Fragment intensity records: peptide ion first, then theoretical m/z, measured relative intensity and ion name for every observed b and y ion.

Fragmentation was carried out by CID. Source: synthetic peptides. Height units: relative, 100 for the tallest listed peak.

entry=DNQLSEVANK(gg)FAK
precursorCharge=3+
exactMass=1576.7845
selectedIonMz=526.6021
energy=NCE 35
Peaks
218.150 = 3 [y2]
230.077 = 13 [b2]
304.182 = 2 [y4 2+]
358.136 = 10 [b3]
361.203 = 10 [y5 2+]
365.218 = 8 [y3]
396.722 = 26 [y6 2+]
446.256 = 19 [y7 2+]
471.220 = 12 [b4]
510.777 = 19 [y8 2+]
554.293 = 100 [y9 2+]
558.252 = 2 [b5]
607.356 = 6 [y4]
610.835 = 72 [y10 2+]
674.865 = 64 [y11 2+]
680.828 = 3 [b11 2+]
687.294 = 8 [b6]
716.347 = 10 [b12 2+]
721.399 = 11 [y5]
731.886 = 3 [y12 2+]
786.363 = 4 [b7]
792.436 = 8 [y6]
891.505 = 3 [y7]

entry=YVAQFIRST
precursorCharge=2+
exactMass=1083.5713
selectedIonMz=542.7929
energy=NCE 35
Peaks
207.098 = 5 [y2]
263.139 = 36 [b2]
312.179 = 1 [y5 2+]
334.176 = 8 [b3]
363.199 = 32 [y3]
376.208 = 1 [y6 2+]
411.727 = 9 [y7 2+]
439.748 = 5 [b7 2+]
461.261 = 6 [y8 2+]
462.235 = 11 [b4]
476.283 = 24 [y4]
483.264 = 38 [b8 2+]
609.303 = 12 [b5]
623.351 = 37 [y5]
722.387 = 17 [b6]
751.410 = 24 [y6]
822.447 = 100 [y7]
878.488 = 17 [b7]
921.515 = 1 [y8]
965.520 = 10 [b8]

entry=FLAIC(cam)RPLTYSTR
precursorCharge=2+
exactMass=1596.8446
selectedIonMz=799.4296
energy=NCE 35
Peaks
261.160 = 18 [b2]
276.167 = 6 [y2]
332.197 = 21 [b3]
363.199 = 6 [y3]
419.227 = 5 [y7 2+]
429.736 = 1 [b7 2+]
445.281 = 5 [b4]
497.277 = 6 [y8 2+]
526.262 = 12 [y4]
536.802 = 4 [b9 2+]
577.293 = 6 [y9 2+]
605.312 = 4 [b5]
618.334 = 3 [b10 2+]
627.310 = 14 [y5]
633.835 = 5 [y10 2+]
661.850 = 4 [b11 2+]
669.353 = 9 [y11 2+]
712.374 = 6 [b12 2+]
725.895 = 6 [y12 2+]
740.394 = 8 [y6]
761.413 = 32 [b6]
837.446 = 100 [y7]
858.465 = 4 [b7]
971.549 = 8 [b8]
993.548 = 3 [y8]
1072.597 = 12 [b9]
1153.578 = 4 [y9]
1235.661 = 12 [b10]
1322.693 = 9 [b11]
1423.740 = 17 [b12]
1450.783 = 3 [y12]

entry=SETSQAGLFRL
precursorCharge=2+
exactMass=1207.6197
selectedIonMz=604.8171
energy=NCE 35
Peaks
217.082 = 10 [b2]
288.203 = 24 [y2]
318.130 = 9 [b3]
402.740 = 2 [y7 2+]
405.162 = 3 [b4]
435.271 = 43 [y3]
446.256 = 2 [y8 2+]
496.780 = 33 [y9 2+]
533.220 = 14 [b5]
539.270 = 100 [b10 2+]
548.355 = 14 [y4]
561.301 = 2 [y10 2+]
661.279 = 3 [b7]
676.414 = 42 [y6]
774.363 = 17 [b8]
804.473 = 13 [y7]
891.505 = 16 [y8]
921.431 = 13 [b9]
992.552 = 21 [y9]
1077.532 = 2 [b10]

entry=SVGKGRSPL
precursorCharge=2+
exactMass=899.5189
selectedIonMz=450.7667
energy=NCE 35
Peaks
186.616 = 10 [b4 2+]
187.108 = 8 [b2]
229.155 = 4 [y2]
244.129 = 1 [b3]
316.187 = 2 [y3]
329.206 = 7 [y6 2+]
357.716 = 100 [y7 2+]
385.219 = 2 [b8 2+]
407.251 = 7 [y8 2+]
472.288 = 1 [y4]
529.309 = 41 [y5]
585.347 = 2 [b6]
657.404 = 4 [y6]
672.379 = 4 [b7]
714.426 = 40 [y7]

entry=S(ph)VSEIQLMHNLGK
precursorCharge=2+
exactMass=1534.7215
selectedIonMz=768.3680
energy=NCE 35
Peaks
267.074 = 3 [b2]
317.218 = 6 [y3]
350.184 = 2 [y6 2+]
354.106 = 2 [b3]
431.261 = 24 [y4]
470.755 = 16 [y8 2+]
483.149 = 5 [b4]
527.297 = 13 [y9 2+]
553.241 = 3 [b9 2+]
568.320 = 51 [y5]
591.819 = 20 [y10 2+]
596.233 = 10 [b5]
610.263 = 3 [b10 2+]
635.335 = 100 [y11 2+]
666.805 = 3 [b11 2+]
684.869 = 52 [y12 2+]
695.315 = 6 [b12 2+]
699.361 = 40 [y6]
724.291 = 5 [b6]
812.445 = 34 [y7]
837.375 = 3 [b7]
940.503 = 40 [y8]
968.416 = 6 [b8]
1053.587 = 23 [y9]
1105.475 = 10 [b9]
1182.630 = 7 [y10]
1219.518 = 7 [b10]
1269.662 = 2 [y11]
1332.602 = 11 [b11]
1389.623 = 6 [b12]

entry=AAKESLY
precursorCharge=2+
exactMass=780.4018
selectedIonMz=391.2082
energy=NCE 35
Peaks
143.081 = 8 [b2]
182.081 = 70 [y1]
200.613 = 2 [b4 2+]
271.176 = 1 [b3]
295.165 = 4 [y2]
300.671 = 3 [b6 2+]
355.690 = 3 [y6 2+]
382.197 = 39 [y3]
400.219 = 2 [b4]
487.251 = 3 [b5]
511.240 = 3 [y4]
600.335 = 100 [b6]
639.335 = 33 [y5]
710.372 = 4 [y6]

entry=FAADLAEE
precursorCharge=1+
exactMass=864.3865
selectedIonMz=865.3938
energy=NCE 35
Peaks
277.103 = 2 [y2]
290.150 = 2 [b3]
348.140 = 2 [y3]
405.177 = 14 [b4]
461.224 = 6 [y4]
518.261 = 35 [b5]
576.251 = 6 [y5]
589.298 = 68 [b6]
647.288 = 20 [y6]
718.341 = 100 [b7]

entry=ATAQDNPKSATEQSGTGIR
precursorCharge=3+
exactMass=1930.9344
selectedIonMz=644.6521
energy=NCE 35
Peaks
244.129 = 3 [b3]
288.203 = 3 [y2]
345.224 = 10 [y3]
359.696 = 5 [y7 2+]
372.188 = 8 [b4]
413.706 = 2 [b8 2+]
424.217 = 2 [y8 2+]
446.272 = 8 [y4]
457.222 = 2 [b9 2+]
474.741 = 8 [y9 2+]
487.215 = 31 [b5]
492.741 = 4 [b10 2+]
503.294 = 40 [y5]
510.259 = 3 [y10 2+]
543.265 = 6 [b11 2+]
553.775 = 6 [y11 2+]
590.326 = 50 [y6]
601.258 = 6 [b6]
607.786 = 17 [b12 2+]
617.823 = 4 [y12 2+]
671.815 = 18 [b13 2+]
698.310 = 2 [b7]
715.331 = 21 [b14 2+]
718.384 = 34 [y7]
723.371 = 100 [y14 2+]
743.842 = 7 [b15 2+]
780.884 = 33 [y15 2+]
794.366 = 4 [b16 2+]
822.877 = 2 [b17 2+]
826.405 = 9 [b8]
844.914 = 31 [y16 2+]
847.427 = 14 [y8]
879.419 = 9 [b18 2+]
880.432 = 54 [y17 2+]
913.437 = 4 [b9]
930.956 = 3 [y18 2+]
948.474 = 7 [y9]
984.474 = 5 [b10]
1019.512 = 2 [y10]
1085.522 = 4 [b11]
1106.544 = 3 [y11]
1214.565 = 3 [b12]

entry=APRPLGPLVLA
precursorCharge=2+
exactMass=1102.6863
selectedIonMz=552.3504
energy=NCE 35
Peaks
203.139 = 9 [y2]
302.207 = 2 [y3]
325.198 = 1 [b3]
401.750 = 7 [b8 2+]
451.285 = 65 [b9 2+]
468.305 = 2 [y9 2+]
507.827 = 100 [b10 2+]
512.344 = 2 [y5]
516.832 = 3 [y10 2+]
535.335 = 10 [b5]
569.366 = 2 [y6]
592.357 = 1 [b6]
779.503 = 2 [y8]
802.493 = 10 [b8]
901.562 = 31 [b9]

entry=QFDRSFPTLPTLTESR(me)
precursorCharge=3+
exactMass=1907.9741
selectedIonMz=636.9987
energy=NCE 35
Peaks
276.167 = 5 [y2]
391.161 = 2 [b3]
405.209 = 6 [y3]
409.224 = 80 [y7 2+]
439.711 = 2 [b7 2+]
465.766 = 8 [y8 2+]
490.235 = 9 [b8 2+]
506.257 = 21 [y4]
516.290 = 2 [y9 2+]
547.262 = 57 [b4]
564.817 = 18 [y10 2+]
595.304 = 4 [b10 2+]
619.341 = 22 [y5]
645.828 = 1 [b11 2+]
702.370 = 8 [b12 2+]
720.389 = 7 [y6]
752.893 = 5 [b13 2+]
759.917 = 1 [y13 2+]
781.363 = 12 [b6]
817.441 = 100 [y7]
860.931 = 1 [b15 2+]
930.525 = 3 [y8]
979.463 = 5 [b8]
1031.573 = 2 [y9]
1092.547 = 29 [b9]
1128.626 = 1 [y10]

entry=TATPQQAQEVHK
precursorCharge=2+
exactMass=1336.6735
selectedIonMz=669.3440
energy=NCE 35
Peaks
274.140 = 1 [b3]
284.172 = 2 [y2]
383.240 = 3 [y3]
484.251 = 2 [y8 2+]
499.251 = 1 [b5]
512.283 = 2 [y4]
532.778 = 100 [y9 2+]
583.302 = 42 [y10 2+]
596.291 = 4 [b11 2+]
627.310 = 3 [b6]
640.341 = 4 [y5]
711.378 = 4 [y6]
839.437 = 5 [y7]
1054.516 = 3 [b10]
1064.548 = 14 [y9]
1191.575 = 2 [b11]